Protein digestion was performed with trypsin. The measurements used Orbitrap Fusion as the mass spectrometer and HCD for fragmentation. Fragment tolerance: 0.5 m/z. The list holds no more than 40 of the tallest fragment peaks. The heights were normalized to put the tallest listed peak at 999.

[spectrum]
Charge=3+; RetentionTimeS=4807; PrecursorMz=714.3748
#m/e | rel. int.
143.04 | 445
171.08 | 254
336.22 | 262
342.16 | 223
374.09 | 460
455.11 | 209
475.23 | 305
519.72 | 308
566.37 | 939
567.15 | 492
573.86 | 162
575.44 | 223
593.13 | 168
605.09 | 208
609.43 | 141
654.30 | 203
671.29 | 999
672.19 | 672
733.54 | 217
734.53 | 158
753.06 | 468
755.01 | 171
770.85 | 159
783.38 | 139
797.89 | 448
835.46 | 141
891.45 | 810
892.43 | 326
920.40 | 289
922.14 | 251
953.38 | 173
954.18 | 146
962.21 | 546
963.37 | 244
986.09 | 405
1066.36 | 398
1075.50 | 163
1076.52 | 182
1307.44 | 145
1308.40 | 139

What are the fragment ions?
a2 = 143.04; b2 = 171.08; y6++ = 336.22; y3 = 374.09; y4 = 475.23; b13++ or y6-NH3 = 654.30; y6 = 671.29; y8 = 891.45; y8 13C = 892.43; b9 = 953.38; y18++ = 986.09; b10 = 1066.36; y10 = 1075.50; b13 = 1307.44; b13 13C = 1308.40

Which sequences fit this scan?
GLEEAMQHGILAGYPVTNIK
ID confidence: near certain, 99%

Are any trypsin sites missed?
None were missed.

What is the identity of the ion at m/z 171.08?
m/z 171.08 = b2; the first 2 residues (GL), charge 1+.

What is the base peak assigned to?
Peak m/z 671.29 -> y6: the last 6 residues (PVTNIK), charge 1+.

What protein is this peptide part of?
Translation elongation factor G (HMPREF0389_01086, D6GQW0), residues 510 to 529.